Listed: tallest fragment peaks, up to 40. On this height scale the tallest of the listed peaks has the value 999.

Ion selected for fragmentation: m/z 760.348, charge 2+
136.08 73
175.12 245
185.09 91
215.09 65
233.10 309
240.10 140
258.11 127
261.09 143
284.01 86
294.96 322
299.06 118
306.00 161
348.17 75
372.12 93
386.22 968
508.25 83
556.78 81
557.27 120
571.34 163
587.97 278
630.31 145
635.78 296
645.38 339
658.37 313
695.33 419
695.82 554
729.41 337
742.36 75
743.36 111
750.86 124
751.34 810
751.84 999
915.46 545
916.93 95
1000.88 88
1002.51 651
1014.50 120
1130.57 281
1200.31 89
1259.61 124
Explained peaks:
ion	m/z
y1 +R	175.12
y3 +PN	386.22
y5 +GK	571.34
y6 +S	658.37
y7 +A	729.41
y9 +GE	915.46
y10 +S	1002.51
y11 +Q	1130.57
y12 +E	1259.61
y12²⁺	630.31
y13²⁺ +M	695.82
b2 +EM	261.09
y11-H2O²⁺	556.78
y11-NH3²⁺	557.27
b3-H2O	372.12
a2	233.10
precursor-H2O²⁺	751.34
precursor-NH3²⁺	751.84
int. EQ-H2O	240.10
int. EQ	258.11
Possible peptides:
#1 EMEQSGEASGKPNR - 0.99
Mods: none
Elemental formula: C59H98N20O25S
Backbone bonds with an ion: 10 of 13
Source protein: PiggyBac transposable element-derived protein 1 (PGBD1, Q96JS3)
Location: 277-290
Protein's organism: Homo sapiens
Residues the ladder does not order: G6-E7, G10-K11, P12-N13

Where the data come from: The sample was prepared from Homo sapiens. Fragmentation was carried out by HCD.